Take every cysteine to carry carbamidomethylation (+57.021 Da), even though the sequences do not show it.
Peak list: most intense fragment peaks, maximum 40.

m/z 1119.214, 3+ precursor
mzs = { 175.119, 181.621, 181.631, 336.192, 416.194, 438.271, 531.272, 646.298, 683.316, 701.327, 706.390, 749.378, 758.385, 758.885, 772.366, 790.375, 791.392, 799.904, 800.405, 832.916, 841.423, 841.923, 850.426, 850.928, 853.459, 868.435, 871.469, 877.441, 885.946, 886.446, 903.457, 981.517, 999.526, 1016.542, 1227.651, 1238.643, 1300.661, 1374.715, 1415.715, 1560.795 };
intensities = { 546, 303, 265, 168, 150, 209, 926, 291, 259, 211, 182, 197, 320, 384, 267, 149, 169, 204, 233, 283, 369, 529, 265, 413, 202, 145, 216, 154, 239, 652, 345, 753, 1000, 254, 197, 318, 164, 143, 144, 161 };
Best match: ELGFSSNLLCSSCDLLGQFNLLQLDPVCR, 60%
Observed mass: 3354.620 Da
Assignments:
531.272,y4
175.119,y1
646.298,y5
1227.651,y10
1374.715,y11

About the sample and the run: The analysed material came from Cricetulus griseus. Recorded for this sample: strain: CHO-K1GS (non-antibody producing); material: cell pellet; medium: CD FortiCHO with 4 mM L-glutamine; treatment: cycloheximide before harvest; dose: 100 µg/ml for 5 min; time: 96 h (exponential phase). Proteolysis: trypsin. Data were collected with HCD fragmentation on Orbitrap Eclipse.